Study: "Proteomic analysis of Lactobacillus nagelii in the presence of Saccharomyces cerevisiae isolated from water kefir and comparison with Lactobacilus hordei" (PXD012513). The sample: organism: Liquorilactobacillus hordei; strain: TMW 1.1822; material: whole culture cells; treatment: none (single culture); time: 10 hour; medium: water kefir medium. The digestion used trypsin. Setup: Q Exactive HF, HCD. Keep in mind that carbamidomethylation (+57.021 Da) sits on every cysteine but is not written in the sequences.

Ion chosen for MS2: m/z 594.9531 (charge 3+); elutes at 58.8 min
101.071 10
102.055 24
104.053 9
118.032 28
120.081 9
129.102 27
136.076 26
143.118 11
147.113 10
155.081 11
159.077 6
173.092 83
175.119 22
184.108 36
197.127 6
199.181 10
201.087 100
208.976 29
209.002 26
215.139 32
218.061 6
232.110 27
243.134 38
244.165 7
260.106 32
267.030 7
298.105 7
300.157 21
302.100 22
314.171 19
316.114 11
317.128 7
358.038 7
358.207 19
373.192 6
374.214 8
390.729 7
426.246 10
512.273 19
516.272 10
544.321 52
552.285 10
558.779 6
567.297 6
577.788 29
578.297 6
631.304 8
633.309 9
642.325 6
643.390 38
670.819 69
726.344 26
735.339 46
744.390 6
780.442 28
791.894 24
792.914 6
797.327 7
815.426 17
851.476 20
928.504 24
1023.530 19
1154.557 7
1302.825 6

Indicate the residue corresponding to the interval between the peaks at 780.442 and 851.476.
Between the peaks lies a gap of 71.034, matching alanine (A), for which the residue mass is 71.037.

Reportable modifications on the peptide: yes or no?
No, there is none to report.

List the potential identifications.
- AEIEGEMGDAHVGLQAR | 99%

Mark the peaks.
ion	m/z
imm. Q	101.071
imm. E	102.055
imm. M	104.053
a2	173.092
y1	175.119
b2	201.087
internal-EI-CO	215.139
internal-EI	243.134
internal-EGE-H2O	298.105
internal-IEG	300.157
b3	314.171
internal-EGE	316.114
y3	374.214
y7²⁺	390.729
y8²⁺	426.246
y10²⁺	512.273
y5	544.321
y11²⁺	577.788
y12-H2O²⁺	633.309
y6	643.390
y13²⁺	670.819
y14-H2O²⁺	726.344
y14²⁺	735.339
y7	780.442
y15²⁺	791.894
y8	851.476
y10	1023.530
y11	1154.557

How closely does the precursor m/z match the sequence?
Calculated m/z 594.9528 implies an error of +0.5 ppm.

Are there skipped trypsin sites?
None.

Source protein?
Protein RecA (recA, A0A3Q8CEI3, Liquorilactobacillus nagelii), residues 152 to 168 (not unique: other genes encoding it, 1).